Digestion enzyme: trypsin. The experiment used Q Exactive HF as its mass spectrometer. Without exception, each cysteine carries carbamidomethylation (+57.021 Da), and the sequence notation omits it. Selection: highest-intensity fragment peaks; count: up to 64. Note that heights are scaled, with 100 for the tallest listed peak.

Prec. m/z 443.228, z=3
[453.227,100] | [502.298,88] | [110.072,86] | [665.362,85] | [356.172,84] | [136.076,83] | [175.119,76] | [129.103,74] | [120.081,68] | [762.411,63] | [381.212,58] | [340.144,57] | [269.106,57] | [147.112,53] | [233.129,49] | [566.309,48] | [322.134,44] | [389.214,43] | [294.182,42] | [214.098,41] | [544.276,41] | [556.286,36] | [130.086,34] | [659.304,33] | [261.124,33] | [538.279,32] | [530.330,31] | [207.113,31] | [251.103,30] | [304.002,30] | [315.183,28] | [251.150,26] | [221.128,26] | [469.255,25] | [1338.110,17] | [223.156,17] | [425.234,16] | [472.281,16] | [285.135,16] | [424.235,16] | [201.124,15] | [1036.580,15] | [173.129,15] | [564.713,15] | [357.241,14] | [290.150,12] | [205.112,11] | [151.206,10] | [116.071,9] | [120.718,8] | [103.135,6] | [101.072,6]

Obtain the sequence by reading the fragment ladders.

For the precursor at m/z 443.228 in charge state 3+, the neutral mass is 1326.662 Da.

y ladder, starting at 19.018 for water plus a proton, read from the C-terminus:
y1 147.112: +128.094 = K
y2 294.182: +147.070 = F
y3 381.212: +87.030 = S
y4 544.276: +163.064 = Y
y5 659.304: +115.028 = D
What is left from the last y ion to MH+: 668.37 = a gap, not read here

b ions: N-terminus first, starting mass one proton (1.007):
b? 356.172: +355.165 = a gap, not read here
b? 469.255: +113.083 = L/I
b? 556.286: +87.031 = S

Across the two ladders, b 556.286 to the complement of y 659.304: 113.09 = L/I

So far the sequence reads [355.165]LSLDYSFK, with masses in place of the unread parts. L stands for leucine or isoleucine, which have the same mass.

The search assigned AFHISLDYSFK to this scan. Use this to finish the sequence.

355.165 Da is AFH, whose residues add up to 355.164.
Peptide mass: 1326.661 Da (calculated).

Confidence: very strong, 99%
Labelled peaks: 147.112 = y1+ | 294.182 = y2+ | 381.212 = y3+ | 544.276 = y4+ | 659.304 = y5+ | 356.172 = b3+ | 469.255 = b4+ | 556.286 = b5+ | 129.103 = y1-H2O+ | 130.086 = y1-NH3+ | 538.279 = b5-H2O+ | 110.072 = Imm-H | 120.081 = Imm-F | 136.076 = Imm-Y
Looks chimeric with: HMALIPYIVDR [z=3] - 175.119 = y1+ | 269.106 = b2+ | 340.144 = b3+ | 389.214 = y3+ | 453.227 = b4+ | 502.298 = y4+ | 566.309 = b5+ | 665.362 = y5+ | 762.411 = y6+